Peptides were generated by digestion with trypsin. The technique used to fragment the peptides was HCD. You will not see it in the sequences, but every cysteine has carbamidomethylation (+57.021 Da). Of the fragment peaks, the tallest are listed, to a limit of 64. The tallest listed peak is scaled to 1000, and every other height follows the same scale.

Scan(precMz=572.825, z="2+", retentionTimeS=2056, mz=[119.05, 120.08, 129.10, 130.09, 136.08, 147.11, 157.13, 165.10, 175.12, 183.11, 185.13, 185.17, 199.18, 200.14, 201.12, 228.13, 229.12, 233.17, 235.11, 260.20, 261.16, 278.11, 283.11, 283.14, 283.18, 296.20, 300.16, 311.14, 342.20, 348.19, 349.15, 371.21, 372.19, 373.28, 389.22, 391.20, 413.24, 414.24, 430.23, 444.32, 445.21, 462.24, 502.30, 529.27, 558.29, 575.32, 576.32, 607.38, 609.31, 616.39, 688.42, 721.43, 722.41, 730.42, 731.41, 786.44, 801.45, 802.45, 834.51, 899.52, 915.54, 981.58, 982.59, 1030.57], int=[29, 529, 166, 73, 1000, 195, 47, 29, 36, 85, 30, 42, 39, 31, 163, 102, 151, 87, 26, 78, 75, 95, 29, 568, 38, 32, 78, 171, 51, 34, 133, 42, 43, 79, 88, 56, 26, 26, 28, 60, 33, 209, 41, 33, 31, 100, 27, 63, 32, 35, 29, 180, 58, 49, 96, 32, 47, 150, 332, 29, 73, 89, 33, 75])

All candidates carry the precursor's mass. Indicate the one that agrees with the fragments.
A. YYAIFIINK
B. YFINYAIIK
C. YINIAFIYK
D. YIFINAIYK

It is B, YFINYAIIK. Number of matched b and y ions: 3 for A, 9 for B, 4 for C and 3 for D.

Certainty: very strong, 99%
Assignments:
  120.08 imm F
  129.10 y1-H2O+
  130.09 y1-NH3+
  136.08 imm Y
  147.11 y1+
  157.13 internal-AI-CO
  185.13 internal-AI
  200.14 internal-IN-CO
  228.13 internal-IN
  233.17 internal-FI-CO
  235.11 internal-YA
  260.20 y2+
  261.16 internal-FI
  278.11 internal-NY
  283.14 a2+
  311.14 b2+
  348.19 internal-YAI
  349.15 internal-NYA
  373.28 y3+
  391.20 internal-INY
  444.32 y4+
  462.24 internal-INYA
  607.38 y5+
  721.43 y6+
  834.51 y7+
  981.58 y8+